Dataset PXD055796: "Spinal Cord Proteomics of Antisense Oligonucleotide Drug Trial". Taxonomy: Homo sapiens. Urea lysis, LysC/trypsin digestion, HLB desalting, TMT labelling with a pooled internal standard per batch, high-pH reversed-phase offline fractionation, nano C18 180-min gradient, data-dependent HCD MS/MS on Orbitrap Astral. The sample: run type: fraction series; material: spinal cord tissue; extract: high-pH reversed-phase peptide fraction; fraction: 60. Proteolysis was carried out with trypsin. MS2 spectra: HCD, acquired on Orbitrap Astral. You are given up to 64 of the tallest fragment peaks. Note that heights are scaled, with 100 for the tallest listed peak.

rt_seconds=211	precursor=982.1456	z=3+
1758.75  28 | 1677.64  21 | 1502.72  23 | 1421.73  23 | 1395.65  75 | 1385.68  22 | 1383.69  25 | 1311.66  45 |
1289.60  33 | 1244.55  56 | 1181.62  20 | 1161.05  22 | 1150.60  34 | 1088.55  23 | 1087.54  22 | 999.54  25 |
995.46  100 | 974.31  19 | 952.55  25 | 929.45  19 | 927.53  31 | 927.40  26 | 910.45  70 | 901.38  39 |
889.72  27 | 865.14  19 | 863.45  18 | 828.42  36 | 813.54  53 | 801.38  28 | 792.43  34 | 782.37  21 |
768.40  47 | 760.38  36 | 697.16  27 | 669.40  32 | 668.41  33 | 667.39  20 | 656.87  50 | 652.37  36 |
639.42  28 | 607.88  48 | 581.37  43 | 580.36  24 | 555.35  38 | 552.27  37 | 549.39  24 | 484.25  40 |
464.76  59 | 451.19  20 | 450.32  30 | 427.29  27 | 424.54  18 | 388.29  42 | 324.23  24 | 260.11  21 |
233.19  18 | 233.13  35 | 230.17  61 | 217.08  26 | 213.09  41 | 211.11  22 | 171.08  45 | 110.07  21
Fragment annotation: y2 at 580.36 | y3 at 667.39 | y6 at 1087.54 | y8 at 1289.60 | b5^2 at 555.35 | b10^2 at 828.42 | b12^2 at 929.45 | y6 iso1 at 1088.55
Shortlist:
1) [TMTpro]-K[TMTpro]GSLDSDNDDSDC[Carbamidomethyl]PYSEK[TMTpro] (probable, 90%)
Modifications: a TMTpro tag on the N-terminus, a TMTpro tag on K1, carbamidomethylation on C13 and a TMTpro tag on K18
Calculated monoisotopic mass: 2943.4225 Da
Precursor mass error: -2.6 ppm
Cleavages seen: 5 of 17
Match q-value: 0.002
Protein's organism: Homo sapiens
Residues the ladder does not order: K1-D5, S6-D10, S11-D12, C13-Y15, E17-K18